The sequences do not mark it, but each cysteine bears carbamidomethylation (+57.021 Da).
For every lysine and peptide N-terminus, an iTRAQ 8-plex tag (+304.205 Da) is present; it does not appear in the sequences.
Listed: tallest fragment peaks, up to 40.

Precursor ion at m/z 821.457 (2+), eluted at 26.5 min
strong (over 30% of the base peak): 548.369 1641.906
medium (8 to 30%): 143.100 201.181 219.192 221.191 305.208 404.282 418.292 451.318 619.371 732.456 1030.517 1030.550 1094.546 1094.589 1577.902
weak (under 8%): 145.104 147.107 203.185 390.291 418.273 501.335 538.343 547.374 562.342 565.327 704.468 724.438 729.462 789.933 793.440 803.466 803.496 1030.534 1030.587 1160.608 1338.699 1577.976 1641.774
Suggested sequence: IM(+15.99)LDWDPK
Match probability: 99%
PTMs: oxidation on M2
Calculated mass: 1640.9057 Da
Intensity explained: 52%
Backbone bonds with an ion: 5 of 7
Order not shown by the fragments: L3-D4, W5-D6
Fragment matches:
m/z 1641.906: prec
m/z 548.369: y2
m/z 1094.546: b6
m/z 418.292: b1
m/z 1030.550: b6-64
m/z 451.318: y1
m/z 793.440: b4
m/z 565.327: b2
m/z 501.335: b2-64

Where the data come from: The sample was taken from Arachis hypogaea. Sample details: run type: fraction series; material: shell; extract: high-pH reversed-phase peptide fraction; itraq channels: mixed treatment conditions. The peptides result from digestion with trypsin. Acquisition was done on TripleTOF 5600.